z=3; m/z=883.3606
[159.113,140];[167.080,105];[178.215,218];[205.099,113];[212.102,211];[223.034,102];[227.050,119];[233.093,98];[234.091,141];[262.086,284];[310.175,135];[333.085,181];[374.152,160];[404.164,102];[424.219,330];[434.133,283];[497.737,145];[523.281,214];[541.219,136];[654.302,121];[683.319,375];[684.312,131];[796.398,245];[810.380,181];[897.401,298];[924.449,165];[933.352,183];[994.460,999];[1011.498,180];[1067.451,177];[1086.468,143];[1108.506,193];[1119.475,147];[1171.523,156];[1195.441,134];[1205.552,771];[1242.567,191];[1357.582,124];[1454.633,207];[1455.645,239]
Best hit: TC(cam)GDIDEC(cam)KDPDAC(cam)SQIC(cam)VNYK (confidence 99%)
Chemical formula: C105H166N30O42S4
Theoretical neutral mass: 2647.0659 Da
Mass error: -2.2 ppm
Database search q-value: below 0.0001
Protein match: Low-density lipoprotein receptor-related protein 8 (LRP8, Q14114)
Location: 373-394
Species: Homo sapiens
Observed mass: 2647.060 Da
Marked peaks:
mz,ion
234.091,a2
262.086,b2
310.175,y2
333.085,int C(cam)GD
424.219,y3
434.133,b4
497.737,y8-NH3^2+
523.281,y4
683.319,y5
796.398,y6
924.449,y7
994.460,y8-NH3
1011.498,y8
1171.523,y9
1242.567,y10
1357.582,y11
1454.633,y12
1455.645,y12 13C

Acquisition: Material from Homo sapiens was analysed. The sample: material: retinal pigment epithelium, organelle-enriched fraction; clinical group: early AMD (Minnesota Grading System stage 2). Proteolysis was carried out with trypsin. Acquisition instrument: Orbitrap Fusion Lumos.